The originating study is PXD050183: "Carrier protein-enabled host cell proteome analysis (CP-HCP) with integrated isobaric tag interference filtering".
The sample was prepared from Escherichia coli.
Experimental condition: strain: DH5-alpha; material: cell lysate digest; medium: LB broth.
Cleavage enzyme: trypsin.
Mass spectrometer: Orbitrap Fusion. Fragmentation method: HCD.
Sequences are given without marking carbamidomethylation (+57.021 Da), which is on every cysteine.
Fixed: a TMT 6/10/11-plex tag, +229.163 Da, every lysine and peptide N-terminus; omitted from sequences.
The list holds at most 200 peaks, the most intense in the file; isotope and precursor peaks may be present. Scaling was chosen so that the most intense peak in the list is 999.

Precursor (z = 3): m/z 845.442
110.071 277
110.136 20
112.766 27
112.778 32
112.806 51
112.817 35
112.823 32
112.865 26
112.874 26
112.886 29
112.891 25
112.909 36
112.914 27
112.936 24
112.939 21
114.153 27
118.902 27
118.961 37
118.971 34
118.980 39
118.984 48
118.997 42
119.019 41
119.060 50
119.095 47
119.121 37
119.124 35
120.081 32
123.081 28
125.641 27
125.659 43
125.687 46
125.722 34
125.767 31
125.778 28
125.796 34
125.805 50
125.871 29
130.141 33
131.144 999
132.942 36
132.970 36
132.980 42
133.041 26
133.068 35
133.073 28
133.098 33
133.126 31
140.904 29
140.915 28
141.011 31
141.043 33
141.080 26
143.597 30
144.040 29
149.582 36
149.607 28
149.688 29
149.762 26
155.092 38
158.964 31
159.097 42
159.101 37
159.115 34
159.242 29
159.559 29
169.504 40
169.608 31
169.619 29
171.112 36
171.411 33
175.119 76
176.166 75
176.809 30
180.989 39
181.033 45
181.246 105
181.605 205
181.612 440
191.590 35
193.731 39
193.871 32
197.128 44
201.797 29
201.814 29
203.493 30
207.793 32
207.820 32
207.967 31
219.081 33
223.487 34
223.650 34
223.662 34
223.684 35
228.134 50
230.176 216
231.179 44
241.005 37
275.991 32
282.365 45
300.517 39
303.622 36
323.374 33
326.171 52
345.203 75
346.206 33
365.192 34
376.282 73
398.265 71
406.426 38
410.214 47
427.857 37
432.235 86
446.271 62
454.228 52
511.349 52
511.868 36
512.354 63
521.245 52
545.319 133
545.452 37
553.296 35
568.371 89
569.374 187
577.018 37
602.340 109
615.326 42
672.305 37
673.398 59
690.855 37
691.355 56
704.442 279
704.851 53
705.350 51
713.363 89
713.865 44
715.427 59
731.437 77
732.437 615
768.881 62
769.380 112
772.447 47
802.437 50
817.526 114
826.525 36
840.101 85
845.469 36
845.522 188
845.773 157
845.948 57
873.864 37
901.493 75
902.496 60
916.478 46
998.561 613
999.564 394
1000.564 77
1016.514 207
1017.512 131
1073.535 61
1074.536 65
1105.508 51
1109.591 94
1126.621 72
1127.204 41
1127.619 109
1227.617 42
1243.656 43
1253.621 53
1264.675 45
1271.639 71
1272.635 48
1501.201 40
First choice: DSIGLGEDGPTHQPVEQVASLR
Estimated probability: 0.99
Lower-ranked matches: none found
PTMs: only the fixed ones
Formula: C105[13C]4H177N30[15N]O38
Calculated mass: 2533.2975 Da
Explained intensity: 38%
From protein: Transketolase 1 (tktA, P27302)
Protein's organism: Escherichia coli
Precursor neutral mass: 2533.304 Da
Order taken from the database: P10-T11, P14-V15, Q17-V18, A19-L21
Ions assigned: 175.119: y1, 446.271: y4, 673.398: y6, 802.437: y7, 998.561: y9, 1126.621: y10, 345.203: b1, 432.235: b2, 545.319: b3, 602.340: b4, 715.427: b5, 772.447: b6, 901.493: b7, 1016.514: b8, 1073.535: b9, 1271.639: b11, 704.851: b12++, 768.881: b13++, 1109.591: y10-NH3, 1253.621: b11-H2O, 228.134: GLG internal, 326.171: PVE internal, 454.228: QPVE internal, 110.071: H immonium, 130.141: tag reporter, 131.144: tag reporter, 346.206: b1 M+1, 705.350: b12++ M+1, 769.380: b13++ M+1, 902.496: b7 M+1, 999.564: y9 M+1, 1000.564: y9 M+2, 1017.512: b8 M+1, 1074.536: b9 M+1, 1272.635: b11 M+1